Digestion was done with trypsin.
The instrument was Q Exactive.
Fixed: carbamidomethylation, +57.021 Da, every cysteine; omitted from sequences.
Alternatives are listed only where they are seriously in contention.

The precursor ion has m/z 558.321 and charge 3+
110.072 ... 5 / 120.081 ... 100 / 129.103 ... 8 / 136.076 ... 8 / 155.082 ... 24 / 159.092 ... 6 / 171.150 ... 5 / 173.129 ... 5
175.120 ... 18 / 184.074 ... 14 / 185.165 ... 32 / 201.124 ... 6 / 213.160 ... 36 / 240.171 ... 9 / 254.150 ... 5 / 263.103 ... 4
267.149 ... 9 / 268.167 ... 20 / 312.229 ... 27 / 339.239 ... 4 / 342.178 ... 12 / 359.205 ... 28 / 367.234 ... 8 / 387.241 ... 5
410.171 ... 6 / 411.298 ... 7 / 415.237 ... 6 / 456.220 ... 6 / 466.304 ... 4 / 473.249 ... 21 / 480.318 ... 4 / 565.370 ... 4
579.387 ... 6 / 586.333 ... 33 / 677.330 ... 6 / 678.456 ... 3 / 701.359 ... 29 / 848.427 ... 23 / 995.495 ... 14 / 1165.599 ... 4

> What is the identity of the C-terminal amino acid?
Arginine, written R.

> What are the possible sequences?
VIVVPGIFFDLNPSR
Probability correct: 0.99

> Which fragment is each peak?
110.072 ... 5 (unassigned) / 120.081 ... 100 (imm F) / 129.103 ... 8 (unassigned) / 136.076 ... 8 (unassigned) / 155.082 ... 24 (PG internal) / 159.092 ... 6 (unassigned) / 171.150 ... 5 (unassigned) / 173.129 ... 5 (unassigned)
175.120 ... 18 (y1) / 184.074 ... 14 (unassigned) / 185.165 ... 32 (a2) / 201.124 ... 6 (unassigned) / 213.160 ... 36 (b2) / 240.171 ... 9 (unassigned) / 254.150 ... 5 (VPG internal) / 263.103 ... 4 (FD internal)
267.149 ... 9 (unassigned) / 268.167 ... 20 (PGI internal) / 312.229 ... 27 (b3) / 339.239 ... 4 (unassigned) / 342.178 ... 12 (y3-NH3) / 359.205 ... 28 (y3) / 367.234 ... 8 (VPGI internal) / 387.241 ... 5 (unassigned)
410.171 ... 6 (FFD internal) / 411.298 ... 7 (b4) / 415.237 ... 6 (PGIF internal) / 456.220 ... 6 (y4-NH3) / 466.304 ... 4 (unassigned) / 473.249 ... 21 (y4) / 480.318 ... 4 (unassigned) / 565.370 ... 4 (b6)
579.387 ... 6 (unassigned) / 586.333 ... 33 (y5) / 677.330 ... 6 (PGIFFD internal) / 678.456 ... 3 (b7) / 701.359 ... 29 (y6) / 848.427 ... 23 (y7) / 995.495 ... 14 (y8) / 1165.599 ... 4 (y10)

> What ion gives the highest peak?
m/z 120.081 is identified as imm F, representing the immonium ion of phenylalanine.

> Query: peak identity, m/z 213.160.
The signal at m/z 213.160 is annotated b2: the first 2 residues (VI), charge 1+.

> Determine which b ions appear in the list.
b2, b3, b4, b6 and b7.